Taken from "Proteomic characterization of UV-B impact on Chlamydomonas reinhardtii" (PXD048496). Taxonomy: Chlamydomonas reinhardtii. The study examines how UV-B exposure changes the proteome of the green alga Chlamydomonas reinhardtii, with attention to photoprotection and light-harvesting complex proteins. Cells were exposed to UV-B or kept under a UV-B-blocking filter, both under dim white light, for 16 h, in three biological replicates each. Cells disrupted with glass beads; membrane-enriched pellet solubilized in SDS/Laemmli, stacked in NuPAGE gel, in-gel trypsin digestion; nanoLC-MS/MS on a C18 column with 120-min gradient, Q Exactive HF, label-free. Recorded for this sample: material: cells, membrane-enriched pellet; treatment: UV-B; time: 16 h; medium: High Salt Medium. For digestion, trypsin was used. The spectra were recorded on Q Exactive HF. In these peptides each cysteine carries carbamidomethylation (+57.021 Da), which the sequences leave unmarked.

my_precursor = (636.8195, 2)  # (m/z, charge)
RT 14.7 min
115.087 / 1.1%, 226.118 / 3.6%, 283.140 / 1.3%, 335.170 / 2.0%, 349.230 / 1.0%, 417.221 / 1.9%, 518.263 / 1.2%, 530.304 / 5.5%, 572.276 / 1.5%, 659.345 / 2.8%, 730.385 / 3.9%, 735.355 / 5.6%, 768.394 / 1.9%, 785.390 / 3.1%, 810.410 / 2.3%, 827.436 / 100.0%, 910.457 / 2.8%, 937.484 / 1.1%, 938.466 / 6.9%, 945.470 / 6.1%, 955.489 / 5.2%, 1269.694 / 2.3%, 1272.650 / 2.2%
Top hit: YGPQPAELGGQR
Confidence in the match: 99%
Modified residues: none | Elemental formula: C55H85N17O18 | Theoretical neutral mass: 1271.6258 Da | Error: -1.1 ppm | Intensity explained: 82% | Source protein: peptidylprolyl isomerase (CHLRE_02g095122v5, A0A2K3E1T2) | Residues: 144-155 | Observed mass: 1271.624 Da | Order not shown by the fragments: Y1-P3, G9-R12
Peak annotations:
* 226.118 = int PQ
* 283.140 = int GPQ
* 417.221 = y4
* 518.263 = y10-NH3(2+)
* 530.304 = y5
* 659.345 = y6
* 730.385 = y7
* 810.410 = y8-NH3
* 827.436 = y8
* 937.484 = y9-H2O
* 938.466 = y9-NH3
* 955.489 = y9